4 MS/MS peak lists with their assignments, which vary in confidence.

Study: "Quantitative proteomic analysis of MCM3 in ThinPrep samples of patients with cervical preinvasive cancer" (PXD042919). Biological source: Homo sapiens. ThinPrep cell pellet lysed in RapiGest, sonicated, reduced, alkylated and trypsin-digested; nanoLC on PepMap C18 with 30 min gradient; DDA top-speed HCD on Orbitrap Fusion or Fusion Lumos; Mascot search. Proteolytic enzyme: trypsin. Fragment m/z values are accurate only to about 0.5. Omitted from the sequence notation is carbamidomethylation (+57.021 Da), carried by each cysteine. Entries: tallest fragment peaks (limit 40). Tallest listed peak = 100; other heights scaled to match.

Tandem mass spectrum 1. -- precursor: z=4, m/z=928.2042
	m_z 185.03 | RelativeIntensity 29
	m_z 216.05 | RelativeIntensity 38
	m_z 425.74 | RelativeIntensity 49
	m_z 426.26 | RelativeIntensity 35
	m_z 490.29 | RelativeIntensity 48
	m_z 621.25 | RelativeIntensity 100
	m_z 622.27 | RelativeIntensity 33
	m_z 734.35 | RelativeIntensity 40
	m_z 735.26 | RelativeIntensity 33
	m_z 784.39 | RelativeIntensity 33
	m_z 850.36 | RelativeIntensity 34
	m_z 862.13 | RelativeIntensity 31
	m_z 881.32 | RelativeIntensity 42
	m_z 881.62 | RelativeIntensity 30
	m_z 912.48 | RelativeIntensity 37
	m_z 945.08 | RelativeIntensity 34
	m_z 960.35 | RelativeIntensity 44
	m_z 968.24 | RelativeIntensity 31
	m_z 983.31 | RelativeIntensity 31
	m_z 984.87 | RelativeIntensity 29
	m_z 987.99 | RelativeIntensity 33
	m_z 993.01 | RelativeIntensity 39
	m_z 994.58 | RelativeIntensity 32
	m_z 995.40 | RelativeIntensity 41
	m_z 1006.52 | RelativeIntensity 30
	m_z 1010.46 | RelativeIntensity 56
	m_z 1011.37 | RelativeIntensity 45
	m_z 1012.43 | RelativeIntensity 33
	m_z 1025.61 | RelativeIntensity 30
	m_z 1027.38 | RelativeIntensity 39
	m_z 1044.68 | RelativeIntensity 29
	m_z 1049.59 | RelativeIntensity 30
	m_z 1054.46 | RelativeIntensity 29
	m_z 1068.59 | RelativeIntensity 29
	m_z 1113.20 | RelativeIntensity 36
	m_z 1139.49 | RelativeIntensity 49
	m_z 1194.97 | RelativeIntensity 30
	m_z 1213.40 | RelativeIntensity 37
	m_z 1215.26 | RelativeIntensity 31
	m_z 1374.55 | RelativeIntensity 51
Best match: NEKVIEHIMEDLDTNADKQLSFEEFIMLMAR
P(correct): 90%
Marked peaks: 490.29 -> y4; 621.25 -> y5; 734.35 -> y6; 881.32 -> y7; 1010.46 -> y8; 1139.49 -> y9; 1374.55 -> y23²⁺; 850.36 -> b7; 425.74 -> b7²⁺; 984.87 -> b17²⁺; 993.01 -> b25³⁺; 216.05 -> a2; 1068.59 -> b27-NH3³⁺ or b27-H2O³⁺; 622.27 -> y5+i; 1011.37 -> y8+i

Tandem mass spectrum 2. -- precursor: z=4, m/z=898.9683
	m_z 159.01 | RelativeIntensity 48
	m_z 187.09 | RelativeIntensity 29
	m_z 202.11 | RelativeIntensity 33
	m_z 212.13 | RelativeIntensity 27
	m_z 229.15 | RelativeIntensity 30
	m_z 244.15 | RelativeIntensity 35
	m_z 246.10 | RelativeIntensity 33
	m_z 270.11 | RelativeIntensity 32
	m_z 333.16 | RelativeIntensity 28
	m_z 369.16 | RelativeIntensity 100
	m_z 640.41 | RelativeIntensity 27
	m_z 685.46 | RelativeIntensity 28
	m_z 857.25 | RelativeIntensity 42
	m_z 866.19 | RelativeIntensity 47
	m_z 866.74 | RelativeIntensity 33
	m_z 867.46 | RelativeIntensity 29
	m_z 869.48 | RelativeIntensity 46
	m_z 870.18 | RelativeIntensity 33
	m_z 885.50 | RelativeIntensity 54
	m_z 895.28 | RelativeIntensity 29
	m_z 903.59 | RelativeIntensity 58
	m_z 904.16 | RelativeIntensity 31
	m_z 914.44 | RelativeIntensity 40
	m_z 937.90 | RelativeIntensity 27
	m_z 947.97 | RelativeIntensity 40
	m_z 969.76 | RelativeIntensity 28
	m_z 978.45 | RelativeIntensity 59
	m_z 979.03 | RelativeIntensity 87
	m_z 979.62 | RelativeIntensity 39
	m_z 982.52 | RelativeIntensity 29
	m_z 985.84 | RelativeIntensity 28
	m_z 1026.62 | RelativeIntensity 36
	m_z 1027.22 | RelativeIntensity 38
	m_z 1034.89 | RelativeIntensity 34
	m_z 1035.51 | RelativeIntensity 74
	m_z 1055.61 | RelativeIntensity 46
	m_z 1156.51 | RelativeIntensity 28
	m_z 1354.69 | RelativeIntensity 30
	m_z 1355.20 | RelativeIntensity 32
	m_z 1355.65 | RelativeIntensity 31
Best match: WNTEDKVSHVSTGGGASLELLEGKVLPGVDALSNI
P(correct): 90%
Marked peaks: 246.10 -> y2; 333.16 -> y3; 885.50 -> y9; 857.25 -> b17²⁺; 914.44 -> b18²⁺; 978.45 -> b19²⁺; 1034.89 -> b20²⁺; 1156.51 -> b22²⁺; 1355.20 -> b26²⁺; 903.59 -> b26³⁺; 867.46 -> y9-H2O; 969.76 -> b19-H2O²⁺; 159.01 -> imm W

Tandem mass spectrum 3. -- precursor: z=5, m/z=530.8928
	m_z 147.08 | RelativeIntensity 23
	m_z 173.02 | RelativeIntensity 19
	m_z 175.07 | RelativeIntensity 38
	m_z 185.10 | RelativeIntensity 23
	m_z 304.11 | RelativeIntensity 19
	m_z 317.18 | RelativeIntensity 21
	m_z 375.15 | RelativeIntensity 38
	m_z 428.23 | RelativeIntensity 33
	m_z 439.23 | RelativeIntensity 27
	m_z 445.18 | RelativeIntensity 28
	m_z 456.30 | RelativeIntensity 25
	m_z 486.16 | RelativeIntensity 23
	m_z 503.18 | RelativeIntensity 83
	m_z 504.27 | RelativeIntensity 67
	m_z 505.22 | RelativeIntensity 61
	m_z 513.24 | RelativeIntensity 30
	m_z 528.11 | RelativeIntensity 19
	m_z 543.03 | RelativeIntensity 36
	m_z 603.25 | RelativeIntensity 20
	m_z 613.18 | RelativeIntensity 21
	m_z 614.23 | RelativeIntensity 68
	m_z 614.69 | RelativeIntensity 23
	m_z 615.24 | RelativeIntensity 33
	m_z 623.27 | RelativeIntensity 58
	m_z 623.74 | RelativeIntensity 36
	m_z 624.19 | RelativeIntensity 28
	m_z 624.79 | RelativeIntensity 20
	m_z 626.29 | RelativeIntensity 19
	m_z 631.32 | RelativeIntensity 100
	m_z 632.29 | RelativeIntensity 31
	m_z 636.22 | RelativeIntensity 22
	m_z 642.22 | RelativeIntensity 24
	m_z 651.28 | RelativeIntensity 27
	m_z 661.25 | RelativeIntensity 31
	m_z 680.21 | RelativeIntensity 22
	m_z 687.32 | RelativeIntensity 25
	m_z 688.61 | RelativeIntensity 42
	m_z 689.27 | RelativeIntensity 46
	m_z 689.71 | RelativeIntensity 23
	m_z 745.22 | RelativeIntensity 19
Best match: THYYAVAVVKKGGSFQLNELQGLK
P(correct): 90%
Marked peaks: 147.08 -> y1; 317.18 -> y3; 445.18 -> y4; 687.32 -> y6; 636.22 -> b5

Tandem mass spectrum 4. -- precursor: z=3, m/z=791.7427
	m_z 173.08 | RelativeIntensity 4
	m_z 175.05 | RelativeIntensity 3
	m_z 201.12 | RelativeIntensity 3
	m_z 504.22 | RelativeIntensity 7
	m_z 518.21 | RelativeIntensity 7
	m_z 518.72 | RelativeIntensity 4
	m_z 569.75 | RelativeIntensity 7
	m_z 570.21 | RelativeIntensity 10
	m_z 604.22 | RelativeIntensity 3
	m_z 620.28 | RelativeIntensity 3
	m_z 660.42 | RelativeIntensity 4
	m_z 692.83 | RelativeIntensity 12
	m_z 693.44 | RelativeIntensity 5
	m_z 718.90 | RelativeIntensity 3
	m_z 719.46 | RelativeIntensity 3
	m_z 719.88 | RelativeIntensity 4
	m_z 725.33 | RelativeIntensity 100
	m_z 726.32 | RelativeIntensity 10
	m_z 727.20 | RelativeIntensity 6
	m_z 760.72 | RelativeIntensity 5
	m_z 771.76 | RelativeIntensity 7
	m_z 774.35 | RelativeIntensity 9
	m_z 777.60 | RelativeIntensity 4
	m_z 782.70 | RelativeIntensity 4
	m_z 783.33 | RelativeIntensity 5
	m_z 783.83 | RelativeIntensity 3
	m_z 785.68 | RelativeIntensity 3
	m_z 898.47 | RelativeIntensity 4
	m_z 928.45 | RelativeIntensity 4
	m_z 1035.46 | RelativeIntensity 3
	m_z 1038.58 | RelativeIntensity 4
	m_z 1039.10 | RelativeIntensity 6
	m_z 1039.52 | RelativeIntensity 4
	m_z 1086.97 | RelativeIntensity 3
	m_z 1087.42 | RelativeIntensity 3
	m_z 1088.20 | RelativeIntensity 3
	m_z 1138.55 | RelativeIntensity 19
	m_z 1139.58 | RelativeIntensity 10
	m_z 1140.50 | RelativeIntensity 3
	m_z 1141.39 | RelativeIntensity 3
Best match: AEPPKTHVTHHPLSDHEATLR
P(correct): 80%
Marked peaks: 175.05 -> y1; 928.45 -> y8; 1138.55 -> y10; 570.21 -> y10²⁺; 1038.58 -> y18²⁺; 692.83 -> y18³⁺; 1086.97 -> y19²⁺; 725.33 -> y19³⁺; 201.12 -> b2; 173.08 -> a2; 1139.58 -> y10+i